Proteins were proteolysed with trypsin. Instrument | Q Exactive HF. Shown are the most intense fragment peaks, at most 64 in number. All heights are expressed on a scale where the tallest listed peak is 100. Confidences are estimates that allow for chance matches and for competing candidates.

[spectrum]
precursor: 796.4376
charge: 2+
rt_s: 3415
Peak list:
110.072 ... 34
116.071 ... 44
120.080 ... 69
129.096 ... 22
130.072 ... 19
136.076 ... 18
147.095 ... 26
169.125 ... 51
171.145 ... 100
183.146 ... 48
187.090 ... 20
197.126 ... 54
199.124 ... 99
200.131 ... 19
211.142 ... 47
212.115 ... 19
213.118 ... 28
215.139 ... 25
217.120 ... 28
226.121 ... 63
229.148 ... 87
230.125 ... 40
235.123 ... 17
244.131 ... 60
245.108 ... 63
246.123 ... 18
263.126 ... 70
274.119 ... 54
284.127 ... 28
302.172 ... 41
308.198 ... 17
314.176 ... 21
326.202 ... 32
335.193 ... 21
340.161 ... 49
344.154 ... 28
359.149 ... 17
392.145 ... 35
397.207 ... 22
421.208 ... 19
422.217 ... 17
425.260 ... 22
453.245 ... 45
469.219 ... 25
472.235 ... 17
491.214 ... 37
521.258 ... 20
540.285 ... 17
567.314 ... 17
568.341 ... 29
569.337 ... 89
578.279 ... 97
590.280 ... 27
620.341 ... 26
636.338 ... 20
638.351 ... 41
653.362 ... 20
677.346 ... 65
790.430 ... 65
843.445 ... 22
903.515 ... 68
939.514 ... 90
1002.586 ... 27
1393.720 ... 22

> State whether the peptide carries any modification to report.
No modification to report.

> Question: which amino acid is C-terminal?
The residue is lysine (K).

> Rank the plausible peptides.
VVFDEVILVGGESTK
Estimated confidence: very strong
Not ruled out: n/a

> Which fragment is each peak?
y3 (335.193); y5 (521.258); y6 (578.279); y7 (677.346); y8 (790.430); y9 (903.515); y10 (1002.586); y13 (1393.720); b5 (590.280); imm(F) (120.080)

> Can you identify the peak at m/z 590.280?
The ion b5 accounts for m/z 590.280: the first 5 residues (VVFDE), charge 1+.

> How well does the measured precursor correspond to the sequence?
Expected m/z 796.4325; deviation +6.4 ppm.

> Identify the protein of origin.
Large ribosomal subunit protein bL21 (rplU, Q836X6, Enterococcus faecalis), residues 33 to 47.

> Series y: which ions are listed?
y3, y5, y6, y7, y8, y9, y10 and y13.